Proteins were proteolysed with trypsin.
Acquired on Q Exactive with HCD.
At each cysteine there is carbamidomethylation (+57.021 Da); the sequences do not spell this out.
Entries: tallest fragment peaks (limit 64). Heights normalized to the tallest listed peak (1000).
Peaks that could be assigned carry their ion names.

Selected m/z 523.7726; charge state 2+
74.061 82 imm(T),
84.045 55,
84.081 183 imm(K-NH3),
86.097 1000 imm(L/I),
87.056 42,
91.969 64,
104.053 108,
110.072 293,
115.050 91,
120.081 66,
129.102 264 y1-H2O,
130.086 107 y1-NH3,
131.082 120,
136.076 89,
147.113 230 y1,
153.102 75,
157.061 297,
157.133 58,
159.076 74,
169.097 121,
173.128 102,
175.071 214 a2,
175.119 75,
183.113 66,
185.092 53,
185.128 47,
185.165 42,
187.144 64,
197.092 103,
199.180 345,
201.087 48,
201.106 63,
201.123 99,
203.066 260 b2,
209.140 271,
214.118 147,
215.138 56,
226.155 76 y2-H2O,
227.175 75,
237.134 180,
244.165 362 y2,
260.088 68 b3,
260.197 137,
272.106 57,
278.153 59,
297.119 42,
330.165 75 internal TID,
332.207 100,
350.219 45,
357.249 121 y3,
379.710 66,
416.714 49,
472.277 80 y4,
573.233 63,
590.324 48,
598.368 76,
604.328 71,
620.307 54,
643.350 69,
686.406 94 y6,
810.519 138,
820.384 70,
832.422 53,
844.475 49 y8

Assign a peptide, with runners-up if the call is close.
SDGTTIDLPK [0.99]

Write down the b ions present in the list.
b2 and b3.

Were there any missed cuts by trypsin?
The peptide contains none.

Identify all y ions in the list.
y1, y2, y3, y4, y6 and y8.

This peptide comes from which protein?
Phosphoglucomutase (KSV97_02600, A0AAW4MSB0, Catenibacterium mitsuokai), residues 496 to 505.